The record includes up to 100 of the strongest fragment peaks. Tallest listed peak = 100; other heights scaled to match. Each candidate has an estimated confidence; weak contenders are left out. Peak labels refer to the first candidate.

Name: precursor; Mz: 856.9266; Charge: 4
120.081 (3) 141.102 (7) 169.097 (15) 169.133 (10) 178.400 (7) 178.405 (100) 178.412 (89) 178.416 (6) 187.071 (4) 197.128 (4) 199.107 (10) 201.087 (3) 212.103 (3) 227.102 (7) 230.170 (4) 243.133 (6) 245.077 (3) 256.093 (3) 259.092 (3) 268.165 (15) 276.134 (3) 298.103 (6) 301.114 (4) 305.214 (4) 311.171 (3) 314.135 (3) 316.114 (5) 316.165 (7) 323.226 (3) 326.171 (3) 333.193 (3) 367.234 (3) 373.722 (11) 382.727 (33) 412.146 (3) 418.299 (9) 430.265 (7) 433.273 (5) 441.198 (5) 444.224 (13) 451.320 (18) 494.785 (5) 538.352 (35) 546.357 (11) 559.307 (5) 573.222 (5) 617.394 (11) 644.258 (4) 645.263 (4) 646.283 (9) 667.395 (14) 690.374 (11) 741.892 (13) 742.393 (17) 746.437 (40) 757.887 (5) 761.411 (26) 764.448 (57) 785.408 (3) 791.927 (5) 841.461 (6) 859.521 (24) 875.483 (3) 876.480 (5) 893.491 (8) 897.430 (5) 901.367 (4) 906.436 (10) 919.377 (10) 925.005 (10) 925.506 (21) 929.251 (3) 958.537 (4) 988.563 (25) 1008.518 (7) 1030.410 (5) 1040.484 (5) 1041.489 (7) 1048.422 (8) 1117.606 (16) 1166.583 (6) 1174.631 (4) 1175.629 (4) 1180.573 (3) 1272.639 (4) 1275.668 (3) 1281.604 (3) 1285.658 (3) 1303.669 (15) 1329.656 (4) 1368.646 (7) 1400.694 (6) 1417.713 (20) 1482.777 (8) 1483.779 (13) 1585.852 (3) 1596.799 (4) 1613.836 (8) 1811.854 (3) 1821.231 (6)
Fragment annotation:
y1: 451.320
y2: 538.352
y3: 667.395
y4: 764.448
y4^2+: 382.727
y5: 893.491
y6: 1008.518
y8: 1166.583
y9: 1281.604
y10: 1368.646
y14: 1811.854
y14^2+: 906.436
b1: 418.299
b2: 546.357
b3: 617.394
b4: 746.437
b5: 859.521
b6: 988.563
b7: 1117.606
b8: 1174.631
b9: 1303.669
b10: 1417.713
b12: 1613.836
y4-H2O^2+: 373.722
y5-H2O: 875.483
y14-H2O^2+: 897.430
b9-H2O: 1285.658
b10-NH3: 1400.694
b12-NH3: 1596.799
a9: 1275.668
internal-PA-CO: 141.102
internal-PA: 169.097
internal-PV-CO: 169.133
internal-EG: 187.071
internal-PV: 197.128
internal-EP-CO: 199.107
internal-AE: 201.087
internal-NP: 212.103
internal-EP: 227.102
internal-EL: 243.133
internal-DE: 245.077
internal-EE: 259.092
internal-VPA: 268.165
internal-FQ: 276.134
internal-EEG-H2O: 298.103
internal-GEN: 301.114
internal-NPV: 311.171
internal-PES: 314.135
internal-EEG: 316.114
internal-PAF: 316.165
internal-PAFQ: 444.224
internal-PAFQSD: 646.283
F immonium: 120.081
whole tag: 305.214
b8 isotope: 1175.629
Proposed peptides:
  [+304.2071]-LQAELEEGENPVPAFQSDGTDEPESK[+304.2071] (0.99)
Elemental formula: C135[13C]14H232N32[15N]4O55
Calculated monoisotopic mass: 3423.6815 Da
Bonds covered: 20 of 25
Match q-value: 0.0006
From protein: Nonsense-mediated mRNA decay factor SMG5 (SMG5, Q9UPR3)
Location: 399-424
Order taken from the database: P11-V12, P13-Q16, G19-T20

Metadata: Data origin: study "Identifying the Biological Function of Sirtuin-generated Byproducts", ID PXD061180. The sample derives from Homo sapiens. Experimental condition: strain: HCT116; material: cell lysate; extract: soluble fraction after 48-58 °C heat gradient; multiplexed treatments: water control, O-acetyl-ADP-ribose, ADP-ribose, nicotinamide, NAD, AMP (1 mM each). Proteolysis was carried out with trypsin. For these measurements the instrument was Orbitrap Fusion Lumos and fragmentation was done by HCD.